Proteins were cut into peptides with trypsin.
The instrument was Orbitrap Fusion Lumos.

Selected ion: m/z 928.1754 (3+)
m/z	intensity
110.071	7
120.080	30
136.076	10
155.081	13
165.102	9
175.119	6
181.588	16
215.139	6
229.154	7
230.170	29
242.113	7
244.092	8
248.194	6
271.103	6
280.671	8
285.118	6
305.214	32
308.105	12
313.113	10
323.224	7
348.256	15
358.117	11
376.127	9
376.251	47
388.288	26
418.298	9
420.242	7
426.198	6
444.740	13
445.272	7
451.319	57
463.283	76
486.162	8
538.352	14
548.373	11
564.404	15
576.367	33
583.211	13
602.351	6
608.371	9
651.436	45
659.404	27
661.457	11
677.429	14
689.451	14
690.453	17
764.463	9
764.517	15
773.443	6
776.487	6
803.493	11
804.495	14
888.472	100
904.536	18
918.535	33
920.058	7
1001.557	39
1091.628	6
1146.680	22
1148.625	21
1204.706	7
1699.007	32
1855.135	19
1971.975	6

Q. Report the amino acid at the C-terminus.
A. Leucine or isoleucine, i.e. L/I.

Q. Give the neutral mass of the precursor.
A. The value is 2781.504 Da, the product of (m/z − 1.00728) and 3.

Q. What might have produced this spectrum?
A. (+304.21)-ASPVNDIFC(+57.02)QSLPGSPFK(+304.21)PL
Assignment confidence: 0.99

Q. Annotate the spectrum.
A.
y2+ 229.15
y3+ 661.46
y8+ 1146.68
b1+ 376.25
b2+ 463.28
b4+ 659.40
b5+ 773.44
b6+ 888.47
b7+ 1001.56
b8+ 1148.63
b2-H2O+ 445.27
a1+ 348.26
PGS internal 242.11
C(+57.02)QS-H2O internal 358.12
C(+57.02)QS internal 376.13
PVND internal 426.20
PFK(+304.21) internal 677.43
SPFK(+304.21) internal 764.46
PGSPFK(+304.21) internal 918.54
imm F 120.08
cleaved tag 305.21

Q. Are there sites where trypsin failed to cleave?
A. Count: 0.

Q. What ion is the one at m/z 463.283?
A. At m/z 463.283: b2+, corresponding to the first 2 residues (AS), charge 1+.